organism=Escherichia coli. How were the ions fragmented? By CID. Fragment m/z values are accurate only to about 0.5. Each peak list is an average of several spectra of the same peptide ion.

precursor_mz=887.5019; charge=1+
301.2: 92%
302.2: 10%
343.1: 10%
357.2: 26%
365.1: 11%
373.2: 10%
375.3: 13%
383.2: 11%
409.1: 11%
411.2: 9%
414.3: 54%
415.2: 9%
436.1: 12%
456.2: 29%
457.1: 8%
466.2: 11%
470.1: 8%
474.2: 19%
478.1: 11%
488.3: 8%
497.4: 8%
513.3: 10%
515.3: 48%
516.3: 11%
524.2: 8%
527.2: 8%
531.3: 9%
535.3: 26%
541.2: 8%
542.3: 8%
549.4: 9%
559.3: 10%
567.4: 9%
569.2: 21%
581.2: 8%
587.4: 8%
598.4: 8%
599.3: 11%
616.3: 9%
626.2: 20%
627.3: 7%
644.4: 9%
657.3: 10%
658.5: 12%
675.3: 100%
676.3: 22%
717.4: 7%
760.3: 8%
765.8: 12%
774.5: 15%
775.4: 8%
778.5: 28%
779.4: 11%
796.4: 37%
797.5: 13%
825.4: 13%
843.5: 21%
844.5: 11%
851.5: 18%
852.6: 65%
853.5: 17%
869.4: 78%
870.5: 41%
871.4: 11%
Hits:
- IVC(cam)TIGPK 99%
PTMs: carbamidomethylation on C3; Chemical formula: C39H70N10O11S; Monoisotopic mass: 886.4946 Da; Explained intensity: 45%; Cleavages seen: 6 of 7; Protein match: Pyruvate kinase I (pykF, P0AD61); Organism: Escherichia coli
Peaks accounted for: 301.2 = y3 | 373.2 = b3 | 414.3 = y4 | 415.2 = y4 isotope | 456.2 = b4-H2O | 457.1 = b4-H2O isotope | 474.2 = b4 | 515.3 = y5 | 516.3 = y5 isotope | 559.3 = a5 | 616.3 = a6 | 644.4 = b6 | 657.3 = y6-H2O | 675.3 = y6 | 676.3 = y6 isotope | 774.5 = y7 | 775.4 = y7 isotope | 869.4 = precursor-H2O